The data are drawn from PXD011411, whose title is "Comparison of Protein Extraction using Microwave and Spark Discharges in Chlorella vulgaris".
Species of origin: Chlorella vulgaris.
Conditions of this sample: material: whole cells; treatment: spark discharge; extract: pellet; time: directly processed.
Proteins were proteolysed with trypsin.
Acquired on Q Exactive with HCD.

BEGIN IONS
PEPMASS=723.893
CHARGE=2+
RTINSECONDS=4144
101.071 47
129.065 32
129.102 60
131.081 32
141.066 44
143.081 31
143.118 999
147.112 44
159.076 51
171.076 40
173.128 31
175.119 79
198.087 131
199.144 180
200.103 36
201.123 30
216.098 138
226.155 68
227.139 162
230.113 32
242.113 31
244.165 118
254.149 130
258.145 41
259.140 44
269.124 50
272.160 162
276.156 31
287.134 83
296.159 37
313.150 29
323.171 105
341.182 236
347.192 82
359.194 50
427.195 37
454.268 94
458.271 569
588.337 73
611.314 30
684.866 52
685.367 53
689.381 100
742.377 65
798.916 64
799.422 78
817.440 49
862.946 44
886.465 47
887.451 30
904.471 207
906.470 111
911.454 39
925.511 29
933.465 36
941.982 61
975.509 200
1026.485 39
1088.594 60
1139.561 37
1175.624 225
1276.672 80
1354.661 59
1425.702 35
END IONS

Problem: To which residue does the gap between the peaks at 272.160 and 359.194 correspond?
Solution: Measured gap 87.034 versus residue mass 87.032: a match to serine (S).

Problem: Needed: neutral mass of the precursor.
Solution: It comes to 1445.771 Da, via (m/z − 1.00728) × 2.

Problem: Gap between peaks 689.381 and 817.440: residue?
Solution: The match is glutamine (Q): gap 128.059, residue mass 128.059.

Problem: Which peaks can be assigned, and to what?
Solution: y1 +K = 147.112; y2 +E = 276.156; y3 +A = 347.192; y6 +GAL = 588.337; y7 +T = 689.381; y8 +Q = 817.440; y9 +S = 904.471; y10 +A = 975.509; y11 +L = 1088.594; y12 +S = 1175.624; y13 +T = 1276.672; b2 +(cam)-LT = 272.160; b3 +S = 359.194; y1-H2O = 129.102; y2-H2O = 258.145; y8-H2O = 799.422; y9-H2O = 886.465; y9-NH3 = 887.451; b2-H2O = 254.149; b3-H2O = 341.182; b4-H2O = 454.268; a1 = 143.118; a2 = 244.165; int. GA = 129.065; int. AS-CO = 131.081; int. AS-H2O = 141.066; int. AS = 159.076; int. SL-CO = 173.128; int. SQ-H2O = 198.087; int. SL = 201.123; int. SQ = 216.098; int. QT = 230.113; int. ASQ-H2O = 269.124; int. ASQ = 287.134; immonium Q = 101.071

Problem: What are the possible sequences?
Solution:
  (cam)-LTSLASQTGALAEK (confidence 85%)

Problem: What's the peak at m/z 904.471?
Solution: The m/z 904.471 peak is y9, meaning the last 9 residues (SQTGALAEK), charge 1+.

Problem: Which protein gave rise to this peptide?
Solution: Uncharacterized protein (D9Q98_001600, A0A9D4TUM8), residues 15 to 28.

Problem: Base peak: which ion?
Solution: m/z 143.118 is assigned as a1, that is, the first residue (L), charge 1+, minus CO.